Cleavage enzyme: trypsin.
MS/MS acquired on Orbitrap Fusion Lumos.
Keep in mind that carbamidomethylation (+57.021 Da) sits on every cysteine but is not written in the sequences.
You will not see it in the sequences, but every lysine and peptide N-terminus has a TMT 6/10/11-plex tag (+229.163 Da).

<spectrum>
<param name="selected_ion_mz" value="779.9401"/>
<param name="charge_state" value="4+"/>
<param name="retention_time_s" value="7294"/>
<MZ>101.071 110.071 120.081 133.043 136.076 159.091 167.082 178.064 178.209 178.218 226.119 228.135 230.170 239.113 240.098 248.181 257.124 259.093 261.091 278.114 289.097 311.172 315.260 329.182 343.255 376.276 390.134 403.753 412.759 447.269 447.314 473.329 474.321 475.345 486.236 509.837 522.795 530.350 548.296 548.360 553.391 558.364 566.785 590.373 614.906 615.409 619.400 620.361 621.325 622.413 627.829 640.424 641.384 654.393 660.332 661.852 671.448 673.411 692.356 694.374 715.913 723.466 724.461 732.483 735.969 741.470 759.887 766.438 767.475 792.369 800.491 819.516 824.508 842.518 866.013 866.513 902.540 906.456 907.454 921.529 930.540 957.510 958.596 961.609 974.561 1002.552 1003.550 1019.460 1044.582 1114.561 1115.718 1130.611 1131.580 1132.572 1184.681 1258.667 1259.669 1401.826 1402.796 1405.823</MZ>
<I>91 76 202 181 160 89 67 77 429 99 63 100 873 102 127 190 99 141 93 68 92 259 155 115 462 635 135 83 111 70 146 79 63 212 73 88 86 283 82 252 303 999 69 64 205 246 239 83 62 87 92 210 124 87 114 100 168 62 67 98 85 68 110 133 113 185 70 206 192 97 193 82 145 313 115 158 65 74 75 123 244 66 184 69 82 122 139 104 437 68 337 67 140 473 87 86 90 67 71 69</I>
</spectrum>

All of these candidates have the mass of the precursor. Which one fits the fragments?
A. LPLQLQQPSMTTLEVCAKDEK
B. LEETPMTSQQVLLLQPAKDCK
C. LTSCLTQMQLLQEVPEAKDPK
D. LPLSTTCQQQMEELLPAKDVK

Option D: LPLSTTCQQQMEELLPAKDVK. A count of matched b and y ions gives 3 for A, 2 for B, 3 for C and 21 for D.

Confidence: 0.99
Peaks accounted for:
101.071,Q immonium
133.043,C(cam) immonium
230.170,cleaved tag
315.260,a(1)
343.255,b(1)
376.276,y(1)
390.134,internal MEE
474.321,y(4)^2
475.345,y(2)
509.837,y(5)^2
553.391,b(3)
558.364,y(6)^2
590.373,y(3)
614.906,y(7)^2
615.409,y(7)^2 isotope
620.361,y(12)^3
622.413,b(4)-H2O
640.424,b(4)
641.384,internal PAKD
671.448,y(8)^2
694.374,y(20)^4
723.466,b(5)-H2O
735.969,y(9)^2
741.470,b(5)
800.491,y(10)^2
824.508,b(6)-H2O
842.518,b(6)
866.013,y(11)^2
866.513,y(11)^2 isotope
921.529,y(12)-NH3^2
974.561,a(7)
1002.552,b(7)
1003.550,b(7) isotope
1115.718,y(6)
1130.611,b(8)
1258.667,b(9)
1259.669,b(9) isotope